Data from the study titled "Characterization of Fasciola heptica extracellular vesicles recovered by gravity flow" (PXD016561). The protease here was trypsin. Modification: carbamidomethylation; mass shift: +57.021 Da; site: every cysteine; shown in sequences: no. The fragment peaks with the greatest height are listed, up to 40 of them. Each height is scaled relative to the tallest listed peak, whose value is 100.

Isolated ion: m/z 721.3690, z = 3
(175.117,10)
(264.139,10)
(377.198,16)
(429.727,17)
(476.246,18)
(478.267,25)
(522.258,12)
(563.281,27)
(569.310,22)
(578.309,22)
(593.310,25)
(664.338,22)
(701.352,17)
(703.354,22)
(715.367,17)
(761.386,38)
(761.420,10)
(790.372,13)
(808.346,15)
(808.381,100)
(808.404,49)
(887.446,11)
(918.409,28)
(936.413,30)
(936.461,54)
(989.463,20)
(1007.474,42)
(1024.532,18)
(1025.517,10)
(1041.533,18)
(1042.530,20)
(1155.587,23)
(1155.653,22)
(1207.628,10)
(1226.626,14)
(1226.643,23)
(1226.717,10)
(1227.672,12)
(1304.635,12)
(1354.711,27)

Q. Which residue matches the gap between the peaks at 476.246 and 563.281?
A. The residue matching the gap of 87.035 is serine (S), residue mass 87.032.

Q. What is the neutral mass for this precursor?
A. Evaluating 3 × (m/z − 1.00728) gives 2161.085 Da.

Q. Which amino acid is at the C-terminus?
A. It is arginine (R).

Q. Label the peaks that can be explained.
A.
175.117 → y1
429.727 → b9++
476.246 → y4
522.258 → b5
563.281 → y5
569.310 → b12-H2O++
578.309 → b12++
593.310 → b6
664.338 → y6
701.352 → y14++
715.367 → precursor-H2O+++
761.386 → b8
790.372 → y8-H2O
808.381 → y8
989.463 → y10-H2O
1007.474 → y10
1024.532 → b11-H2O
1042.530 → b11
1226.643 → b13
1304.635 → y13
1354.711 → b14

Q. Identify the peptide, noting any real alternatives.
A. VTSPHAPAPPSLAQSGTSVSDR
Assignment confidence: confident, 99%

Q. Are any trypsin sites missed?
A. No missed sites.

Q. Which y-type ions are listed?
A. y1, y4, y5, y6, y8, y10, y13 and y14.